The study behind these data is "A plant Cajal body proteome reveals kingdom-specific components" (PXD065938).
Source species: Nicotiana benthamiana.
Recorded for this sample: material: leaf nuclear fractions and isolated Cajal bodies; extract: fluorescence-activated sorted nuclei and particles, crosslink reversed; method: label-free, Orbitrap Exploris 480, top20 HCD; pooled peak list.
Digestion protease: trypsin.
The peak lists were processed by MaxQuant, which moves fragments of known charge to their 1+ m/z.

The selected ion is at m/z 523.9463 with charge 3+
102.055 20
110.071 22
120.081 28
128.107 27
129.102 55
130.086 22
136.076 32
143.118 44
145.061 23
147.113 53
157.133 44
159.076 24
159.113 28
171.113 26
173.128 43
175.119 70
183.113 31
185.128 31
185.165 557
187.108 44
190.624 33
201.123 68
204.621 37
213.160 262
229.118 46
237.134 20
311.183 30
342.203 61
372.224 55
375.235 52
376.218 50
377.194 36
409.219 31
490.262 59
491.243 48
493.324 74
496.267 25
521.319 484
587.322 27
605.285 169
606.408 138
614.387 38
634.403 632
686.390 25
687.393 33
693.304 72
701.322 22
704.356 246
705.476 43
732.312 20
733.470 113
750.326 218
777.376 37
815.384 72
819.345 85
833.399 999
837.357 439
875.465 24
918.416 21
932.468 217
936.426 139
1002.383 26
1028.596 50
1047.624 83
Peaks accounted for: 634.403 = b6 | 521.319 = b5 | 837.357 = y9 | 750.326 = y8 | 936.426 = y10 | 606.408 = a6 | 733.470 = b7 | 819.345 = y9-H2O | 493.324 = a5 | 693.304 = y7 | 201.123 = y2-NH3 | 129.102 = y1-H2O | 147.113 = y1 | 376.218 = y4 | 491.243 = y5 | 705.476 = a7 | 204.621 = b4^2+ | 311.183 = b3 | 130.086 = y1-NH3 | 918.416 = y10-H2O | 732.312 = y8-H2O
Best candidate: RGPPLIVSGSDDGTAK
Confidence: high
Molecular formula: C66H112N20O24
Mass error: +0.8 ppm
Intensity explained: 42%
Cleavages seen: 10 of 15
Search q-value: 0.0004
Measured neutral mass: 1568.817 Da
Order not shown by the fragments: R1-P3, S10-D11, G13-A15